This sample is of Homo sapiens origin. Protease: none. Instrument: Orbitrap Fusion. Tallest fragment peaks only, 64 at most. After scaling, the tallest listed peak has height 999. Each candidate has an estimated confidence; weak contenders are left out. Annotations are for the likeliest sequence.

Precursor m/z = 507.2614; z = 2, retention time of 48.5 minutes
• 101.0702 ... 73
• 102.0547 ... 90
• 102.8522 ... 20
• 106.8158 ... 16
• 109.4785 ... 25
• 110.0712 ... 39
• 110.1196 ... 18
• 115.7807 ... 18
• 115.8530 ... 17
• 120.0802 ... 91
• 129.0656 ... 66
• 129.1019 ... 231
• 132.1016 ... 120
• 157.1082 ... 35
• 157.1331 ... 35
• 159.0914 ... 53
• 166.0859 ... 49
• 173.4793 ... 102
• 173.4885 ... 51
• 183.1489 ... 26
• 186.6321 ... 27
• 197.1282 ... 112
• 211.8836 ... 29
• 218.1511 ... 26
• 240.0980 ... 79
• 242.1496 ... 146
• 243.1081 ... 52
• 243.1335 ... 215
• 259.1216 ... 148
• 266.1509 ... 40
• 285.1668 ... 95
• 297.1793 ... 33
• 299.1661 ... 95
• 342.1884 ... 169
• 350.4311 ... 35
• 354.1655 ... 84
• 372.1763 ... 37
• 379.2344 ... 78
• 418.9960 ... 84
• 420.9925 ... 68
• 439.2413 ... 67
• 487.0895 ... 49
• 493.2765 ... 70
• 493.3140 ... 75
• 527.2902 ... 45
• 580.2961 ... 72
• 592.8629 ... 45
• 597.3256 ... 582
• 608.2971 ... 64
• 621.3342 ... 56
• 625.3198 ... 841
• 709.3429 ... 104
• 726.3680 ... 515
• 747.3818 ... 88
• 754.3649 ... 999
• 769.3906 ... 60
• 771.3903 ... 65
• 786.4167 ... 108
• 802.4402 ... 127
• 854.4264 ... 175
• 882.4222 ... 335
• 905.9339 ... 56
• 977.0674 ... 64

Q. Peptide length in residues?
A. A total of 8 residues.

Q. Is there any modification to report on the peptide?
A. No.

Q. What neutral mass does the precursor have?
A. Take the m/z, subtract 1.00728, multiply what remains by 2, and you get 1012.508 Da.

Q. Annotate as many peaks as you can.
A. y1 +L (132.1016), b2 +RQ (285.1668), b3 +G (342.1884), b4 +P (439.2413), b5 +W (625.3198), b6 +E (754.3649), b7 +Q (882.4222), y2-H2O (242.1496), y2-NH3 (243.1335), y3-NH3 (372.1763), b5-NH3 (608.2971), a5 (597.3256), a6 (726.3680), a7 (854.4264), immonium Q (101.0702), immonium E (102.0547), immonium W (159.0914)

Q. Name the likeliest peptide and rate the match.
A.
1. RQGPWEQL - confident